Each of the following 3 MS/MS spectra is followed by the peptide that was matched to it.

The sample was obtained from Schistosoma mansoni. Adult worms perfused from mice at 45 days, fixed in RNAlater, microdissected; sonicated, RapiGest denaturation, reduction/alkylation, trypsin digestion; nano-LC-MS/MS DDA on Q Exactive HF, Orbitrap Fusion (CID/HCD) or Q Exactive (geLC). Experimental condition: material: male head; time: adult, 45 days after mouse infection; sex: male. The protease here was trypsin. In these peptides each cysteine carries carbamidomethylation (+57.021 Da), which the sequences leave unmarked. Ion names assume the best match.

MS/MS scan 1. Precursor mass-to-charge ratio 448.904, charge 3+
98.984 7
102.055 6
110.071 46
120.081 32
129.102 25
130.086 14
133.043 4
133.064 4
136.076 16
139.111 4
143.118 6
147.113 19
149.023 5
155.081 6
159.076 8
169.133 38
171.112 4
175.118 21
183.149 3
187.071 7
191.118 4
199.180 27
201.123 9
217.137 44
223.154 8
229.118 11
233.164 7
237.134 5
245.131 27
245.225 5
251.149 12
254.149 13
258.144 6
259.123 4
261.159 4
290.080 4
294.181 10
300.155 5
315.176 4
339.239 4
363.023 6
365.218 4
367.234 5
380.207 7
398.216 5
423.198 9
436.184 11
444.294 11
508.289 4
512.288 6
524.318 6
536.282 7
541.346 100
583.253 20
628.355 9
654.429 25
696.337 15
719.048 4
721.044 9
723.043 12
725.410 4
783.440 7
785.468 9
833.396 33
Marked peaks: y1 +K 147.113, y3 +CE 436.184, y4 +F 583.253, y5 +L 696.337, y6 +H 833.396, y1-H2O 129.102, y1-NH3 130.086, y2-H2O 258.144, a2 199.180, internal IDA 300.155, internal HLF 398.216, internal DAVH 423.198, imm E 102.055, imm H 110.071, imm F 120.081, imm C(cam) 133.043
Peptide call: LIDAVHLFCEK (0.99)
Elemental formula: C61H97N15O17S
Calculated mass: 1343.6908 Da
Protein's organism: Schistosoma mansoni
Observed mass: 1343.690 Da
Further peaks fit a co-eluting peptide: LMLPGVLR, charge 2, m/z 449.78; its peaks: y1 175.118, b2 245.131, y4 444.294, b5 512.288, y5 541.346, y6 654.429, y7 785.468

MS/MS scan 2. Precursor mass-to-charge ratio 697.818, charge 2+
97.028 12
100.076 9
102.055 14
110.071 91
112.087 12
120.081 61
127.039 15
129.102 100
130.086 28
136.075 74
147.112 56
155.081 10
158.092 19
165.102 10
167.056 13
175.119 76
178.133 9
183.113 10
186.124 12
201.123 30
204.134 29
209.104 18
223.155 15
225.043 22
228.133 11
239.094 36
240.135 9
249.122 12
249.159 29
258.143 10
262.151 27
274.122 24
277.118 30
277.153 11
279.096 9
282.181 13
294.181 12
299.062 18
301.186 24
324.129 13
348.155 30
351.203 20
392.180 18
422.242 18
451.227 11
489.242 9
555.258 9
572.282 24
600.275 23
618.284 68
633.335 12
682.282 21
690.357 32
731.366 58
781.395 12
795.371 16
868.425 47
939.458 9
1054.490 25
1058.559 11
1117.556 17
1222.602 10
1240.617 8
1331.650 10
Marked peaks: y1 +R 175.119, y2 +S 262.151, y6 682.282, y7 +I 795.371, b2 +LY 277.153, b3 +D 392.180, b5 +AH 600.275, y1-NH3 158.092, y6-CH4SO 618.284, y7-CH4SO 731.366, y8-CH4SO 868.425, y9-CH4SO 939.458, y10-CH4SO 1054.490, a2 249.159, a5 572.282, internal DAH 324.129, imm E 102.055, imm H 110.071, imm R-NH3 112.087, imm Y 136.075
Peptide call: LYDAHISM(ox)GESR (0.99)
Elemental formula: C58H91N17O21S
Calculated mass: 1393.6296 Da
Protein's organism: Schistosoma mansoni
Observed mass: 1393.621 Da

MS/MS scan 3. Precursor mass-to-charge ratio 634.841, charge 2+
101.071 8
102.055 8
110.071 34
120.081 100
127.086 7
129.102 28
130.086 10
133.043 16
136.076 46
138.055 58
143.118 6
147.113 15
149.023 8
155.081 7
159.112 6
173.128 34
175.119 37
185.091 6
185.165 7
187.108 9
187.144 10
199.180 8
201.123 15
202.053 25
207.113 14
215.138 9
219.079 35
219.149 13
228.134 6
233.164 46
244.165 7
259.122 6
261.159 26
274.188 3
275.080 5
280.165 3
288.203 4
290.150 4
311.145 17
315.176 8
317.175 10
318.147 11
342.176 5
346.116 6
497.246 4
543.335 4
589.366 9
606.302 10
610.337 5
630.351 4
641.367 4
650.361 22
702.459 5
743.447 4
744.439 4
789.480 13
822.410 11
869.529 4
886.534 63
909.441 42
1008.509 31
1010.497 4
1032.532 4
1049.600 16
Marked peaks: y1 +R 175.119, y2 +I 288.203, y5 +SLT 589.366, y7 +SI 789.480, y8 +P 886.534, y9 +Y 1049.600, b2 +AM(ox) 219.079, b2-CH4SO 155.081, b3-CH4SO 318.147, imm Y 136.076
Peptide call: AM(ox)YPSISLTIR picked at isotope +1 (0.85) / none of these (0.15)
Elemental formula: C56H94N14O17S
Calculated mass: 1266.6642 Da
Observed mass: 1267.667 Da (M+1 peak)
Further peaks fit a co-eluting peptide: IFVSGDLNTFR, charge 2, m/z 634.84; its peaks: b2 261.159, y5 650.361, y7 822.410, y8 909.441, y9 1008.509